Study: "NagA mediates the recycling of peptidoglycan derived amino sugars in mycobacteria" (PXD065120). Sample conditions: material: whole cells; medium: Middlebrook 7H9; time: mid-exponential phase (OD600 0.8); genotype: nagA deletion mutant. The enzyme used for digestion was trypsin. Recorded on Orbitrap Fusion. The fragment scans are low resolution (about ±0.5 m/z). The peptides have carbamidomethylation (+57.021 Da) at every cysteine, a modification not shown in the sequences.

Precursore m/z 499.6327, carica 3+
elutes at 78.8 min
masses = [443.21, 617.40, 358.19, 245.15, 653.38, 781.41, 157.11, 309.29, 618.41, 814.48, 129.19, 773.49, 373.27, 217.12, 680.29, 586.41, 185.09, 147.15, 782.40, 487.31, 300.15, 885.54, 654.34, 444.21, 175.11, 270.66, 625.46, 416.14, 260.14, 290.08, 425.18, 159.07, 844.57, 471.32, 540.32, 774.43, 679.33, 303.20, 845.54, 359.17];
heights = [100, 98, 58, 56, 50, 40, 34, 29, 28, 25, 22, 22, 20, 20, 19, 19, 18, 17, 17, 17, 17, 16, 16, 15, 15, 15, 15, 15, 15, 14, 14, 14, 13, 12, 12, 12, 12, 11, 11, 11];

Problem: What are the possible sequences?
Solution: KGEAGPLAGVPFLLK (prob. 99%)

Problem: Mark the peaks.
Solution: 129.19 (y1-H2O) | 147.15 (y1) | 260.14 (y2) | 270.66 (b6++) | 309.29 (y5++) | 358.19 (a4) | 373.27 (y3) | 425.18 (b5-H2O) | 443.21 (b5) | 444.21 (b5 M+1) | 540.32 (b6) | 617.40 (y5) | 618.41 (y5 M+1) | 653.38 (b7) | 654.34 (b7 M+1) | 773.49 (y7) | 774.43 (y7 M+1) | 781.41 (b9) | 782.40 (b9 M+1) | 844.57 (y8)